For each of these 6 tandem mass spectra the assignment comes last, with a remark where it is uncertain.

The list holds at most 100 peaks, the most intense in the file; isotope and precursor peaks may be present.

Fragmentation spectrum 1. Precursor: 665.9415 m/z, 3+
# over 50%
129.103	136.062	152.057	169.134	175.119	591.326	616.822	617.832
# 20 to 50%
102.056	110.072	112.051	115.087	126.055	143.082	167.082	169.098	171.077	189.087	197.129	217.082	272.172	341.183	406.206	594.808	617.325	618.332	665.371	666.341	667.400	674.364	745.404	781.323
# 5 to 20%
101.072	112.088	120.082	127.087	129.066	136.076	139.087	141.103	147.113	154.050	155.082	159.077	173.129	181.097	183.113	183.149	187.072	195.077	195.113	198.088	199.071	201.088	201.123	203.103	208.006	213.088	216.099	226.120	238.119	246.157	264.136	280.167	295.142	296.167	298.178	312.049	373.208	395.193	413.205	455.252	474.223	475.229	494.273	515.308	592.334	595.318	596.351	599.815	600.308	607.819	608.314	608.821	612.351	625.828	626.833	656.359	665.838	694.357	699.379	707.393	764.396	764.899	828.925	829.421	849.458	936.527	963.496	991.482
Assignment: SEPVTESQS[Phospho]GAAT[Phospho]PTFAR
Certainty: tentative, 60%
Other possibilities: SEPVTES[Phospho]QSGAAT[Phospho]PTFAR (speculative, 35%)
The doubt is over which residue is modified.
Annotated peaks under the best match:
175.119 y1
246.157 y2
494.273 y4
591.326 y5
296.167 y5^2
217.082 b2
413.205 b4
674.364 y6-H3PO4
745.404 y7-H3PO4
373.208 y7-H3PO4^2
199.071 b2-H2O
395.193 b4-H2O
189.087 a2
101.072 Q immonium
102.056 E immonium
112.088 R-NH3 immonium
120.082 F immonium
592.334 y5 M+1

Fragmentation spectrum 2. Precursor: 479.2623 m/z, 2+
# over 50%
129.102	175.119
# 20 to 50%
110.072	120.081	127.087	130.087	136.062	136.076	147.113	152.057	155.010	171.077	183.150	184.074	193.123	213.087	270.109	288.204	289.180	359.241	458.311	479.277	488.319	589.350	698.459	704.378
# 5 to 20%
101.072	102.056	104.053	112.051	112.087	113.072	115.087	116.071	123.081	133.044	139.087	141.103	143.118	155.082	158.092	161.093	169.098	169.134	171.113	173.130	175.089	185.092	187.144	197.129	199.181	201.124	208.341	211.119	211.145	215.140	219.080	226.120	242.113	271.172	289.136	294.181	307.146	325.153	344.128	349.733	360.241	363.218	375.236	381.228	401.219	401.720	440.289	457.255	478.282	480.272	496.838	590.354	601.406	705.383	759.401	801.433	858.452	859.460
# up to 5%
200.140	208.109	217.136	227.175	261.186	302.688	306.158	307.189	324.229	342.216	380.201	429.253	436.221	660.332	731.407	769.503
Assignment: VGPDMVALR
Certainty: firm, 99%
Other possibilities: -
Annotated peaks:
175.119 y1
288.204 y2
359.241 y3
458.311 y4
589.350 y5
704.378 y6
801.433 y7
401.219 y7^2
858.452 y8
158.092 y1-NH3
342.216 y3-NH3
139.087 b2-H2O
129.102 a2
270.109 GPD internal
344.128 PDM internal
104.053 M immonium
112.087 R-NH3 immonium
360.241 y3 M+1
401.720 y7^2 M+1
590.354 y5 M+1
705.383 y6 M+1
859.460 y8 M+1

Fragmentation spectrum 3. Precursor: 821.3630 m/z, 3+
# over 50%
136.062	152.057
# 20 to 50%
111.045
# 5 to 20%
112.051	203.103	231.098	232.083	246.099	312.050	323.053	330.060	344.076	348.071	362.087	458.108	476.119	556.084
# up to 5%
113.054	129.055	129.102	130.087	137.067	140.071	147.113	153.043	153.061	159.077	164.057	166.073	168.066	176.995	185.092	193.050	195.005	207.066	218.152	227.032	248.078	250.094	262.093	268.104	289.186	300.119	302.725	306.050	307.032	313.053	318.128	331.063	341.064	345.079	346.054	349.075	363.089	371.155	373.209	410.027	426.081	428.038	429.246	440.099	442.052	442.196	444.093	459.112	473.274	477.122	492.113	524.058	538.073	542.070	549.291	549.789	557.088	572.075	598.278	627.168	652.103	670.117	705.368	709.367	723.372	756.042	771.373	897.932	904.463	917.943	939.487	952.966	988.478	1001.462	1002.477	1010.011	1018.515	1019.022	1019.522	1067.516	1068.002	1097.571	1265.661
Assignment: TESAAASGRTS[Phospho]PAPSSGRAS[Phospho]PSAAK
Certainty: tentative, 40%
Other possibilities: TESAAAS[Phospho]GRTSPAPSSGRAS[Phospho]PSAAK (speculative, 15%); TESAAASGRT[Phospho]SPAPSSGRAS[Phospho]PSAAK (speculative, 10%); TESAAASGRTS[Phospho]PAPSS[Phospho]GRASPSAAK (speculative, 5%)
The doubt is over which residue is modified.
Annotated peaks under the best match:
147.113 y1
218.152 y2
289.186 y3
473.274 y5
598.278 y12^2
231.098 b2
318.128 b3
129.102 y1-H2O
130.087 y1-NH3
1097.571 y12-H3PO4
549.291 y12-H3PO4^2
1265.661 y14-H3PO4
988.478 y21-H3PO4^2
1067.516 y23-H3PO4^2
300.119 b3-H2O
371.155 b4-H2O
442.196 b5-H2O
1001.462 b11-H3PO4
203.103 a2
549.789 y12-H3PO4^2 M+1

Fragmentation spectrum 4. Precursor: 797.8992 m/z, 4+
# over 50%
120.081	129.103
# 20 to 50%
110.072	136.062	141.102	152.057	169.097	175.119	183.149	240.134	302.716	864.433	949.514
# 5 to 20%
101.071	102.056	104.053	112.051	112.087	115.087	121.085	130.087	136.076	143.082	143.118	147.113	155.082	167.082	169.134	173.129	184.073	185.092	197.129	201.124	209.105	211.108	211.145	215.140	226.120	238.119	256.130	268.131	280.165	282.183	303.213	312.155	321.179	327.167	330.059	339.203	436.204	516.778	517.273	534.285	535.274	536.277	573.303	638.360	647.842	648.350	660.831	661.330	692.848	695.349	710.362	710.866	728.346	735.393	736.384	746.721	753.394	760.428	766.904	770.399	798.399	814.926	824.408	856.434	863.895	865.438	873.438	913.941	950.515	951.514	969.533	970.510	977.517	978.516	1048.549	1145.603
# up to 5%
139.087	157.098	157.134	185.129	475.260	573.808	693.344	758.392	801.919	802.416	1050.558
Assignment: EKS[Phospho]PPGYHDGRPVIMVLSPAIESIVDSSK
Certainty: firm, 99%
Other possibilities: -
Annotated peaks:
147.113 y1
321.179 y3
436.204 y4
535.274 y5
735.393 y7
864.433 y8
977.517 y9
1048.549 y10
1145.603 y11
573.303 y11^2
129.103 y1-H2O
130.087 y1-NH3
240.134 b2-H2O
327.167 b3-H3PO4
758.392 b14-H3PO4^2
863.895 b15-H2O^2
873.438 b16-H3PO4^2
102.056 a1
238.119 SPA-H2O internal
256.130 SPA internal
282.183 PAI internal
104.053 M immonium
110.072 H immonium
112.087 R-NH3 immonium
136.076 Y immonium
536.277 y5 M+1
573.808 y11^2 M+1
865.438 y8 M+1
978.516 y9 M+1

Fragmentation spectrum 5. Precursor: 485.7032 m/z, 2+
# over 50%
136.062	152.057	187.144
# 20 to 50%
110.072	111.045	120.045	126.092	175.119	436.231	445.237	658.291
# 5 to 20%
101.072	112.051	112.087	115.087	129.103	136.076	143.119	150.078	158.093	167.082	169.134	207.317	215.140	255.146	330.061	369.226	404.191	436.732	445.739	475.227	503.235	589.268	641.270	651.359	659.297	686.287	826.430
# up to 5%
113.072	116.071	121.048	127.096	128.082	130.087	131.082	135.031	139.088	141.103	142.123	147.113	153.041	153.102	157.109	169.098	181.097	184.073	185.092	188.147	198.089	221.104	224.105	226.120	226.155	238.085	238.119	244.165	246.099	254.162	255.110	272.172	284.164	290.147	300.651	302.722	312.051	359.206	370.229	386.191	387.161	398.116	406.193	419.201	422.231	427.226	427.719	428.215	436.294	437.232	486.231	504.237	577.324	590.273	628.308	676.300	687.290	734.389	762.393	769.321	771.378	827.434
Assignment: TLS[Phospho]NANDR
Certainty: firm, 99%
Other possibilities: -
Annotated peaks:
175.119 y1
290.147 y2
404.191 y3
475.227 y4
238.119 y4^2
589.268 y5
215.140 b2
157.109 y1-H2O
158.093 y1-NH3
387.161 y3-NH3
658.291 y6-H3PO4
771.378 y7-H3PO4
386.191 y7-H3PO4^2
284.164 b3-H3PO4
187.144 a2
112.087 R-NH3 immonium
188.147 a2 M+1
590.273 y5 M+1
659.297 y6-H3PO4 M+1

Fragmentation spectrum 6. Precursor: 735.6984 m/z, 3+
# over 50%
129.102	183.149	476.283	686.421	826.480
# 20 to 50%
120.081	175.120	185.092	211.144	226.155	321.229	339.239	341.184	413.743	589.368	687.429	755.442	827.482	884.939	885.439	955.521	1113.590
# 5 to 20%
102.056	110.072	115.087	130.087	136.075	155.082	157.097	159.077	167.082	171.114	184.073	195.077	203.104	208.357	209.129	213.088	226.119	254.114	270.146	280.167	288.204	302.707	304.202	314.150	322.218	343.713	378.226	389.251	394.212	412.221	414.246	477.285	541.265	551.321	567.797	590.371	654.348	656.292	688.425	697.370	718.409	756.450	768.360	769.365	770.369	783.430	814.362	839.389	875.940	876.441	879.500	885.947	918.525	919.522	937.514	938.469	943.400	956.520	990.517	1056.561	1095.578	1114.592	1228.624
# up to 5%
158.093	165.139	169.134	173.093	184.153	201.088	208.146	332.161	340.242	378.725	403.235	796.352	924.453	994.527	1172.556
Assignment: KPLPDKAEDGTEAS[Phospho]PLSTIR
Certainty: firm, 99%
Other possibilities: -
Annotated peaks:
175.120 y1
288.204 y2
389.251 y3
476.283 y4
589.368 y5
686.421 y6
343.713 y6^2
924.453 y8
226.155 b2
339.239 b3
551.321 b5
879.500 b8
994.527 b9
158.093 y1-NH3
755.442 y7-H3PO4
378.226 y7-H3PO4^2
826.480 y8-H3PO4
413.743 y8-H3PO4^2
955.521 y9-H3PO4
1056.561 y10-H3PO4
1113.590 y11-H3PO4
1228.624 y12-H3PO4
884.939 y17-H3PO4^2
208.146 b2-H2O
209.129 b2-NH3
321.229 b3-H2O
322.218 b3-NH3
567.797 b11-H2O^2
159.077 GT internal
173.093 AE-CO internal
183.149 PL-CO internal
185.092 PD-CO internal
201.088 AE internal
211.144 PL internal
213.088 PD internal
341.184 PDK internal
412.221 PDKA internal
541.265 PDKAE internal
656.292 PDKAED internal
102.056 E immonium
184.153 PL-CO internal M+1
340.242 b3 M+1
378.725 y7-H3PO4^2 M+1
414.246 y8-H3PO4^2 M+1
477.285 y4 M+1
590.371 y5 M+1
687.429 y6 M+1
756.450 y7-H3PO4 M+1
827.482 y8-H3PO4 M+1
885.439 y17-H3PO4^2 M+1
885.947 y17-H3PO4^2 M+2
956.520 y9-H3PO4 M+1
1114.592 y11-H3PO4 M+1

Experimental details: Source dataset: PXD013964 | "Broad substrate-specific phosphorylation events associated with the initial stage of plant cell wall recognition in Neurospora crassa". Taxonomy: Neurospora crassa. Protease: trypsin. Which instrument? Q Exactive.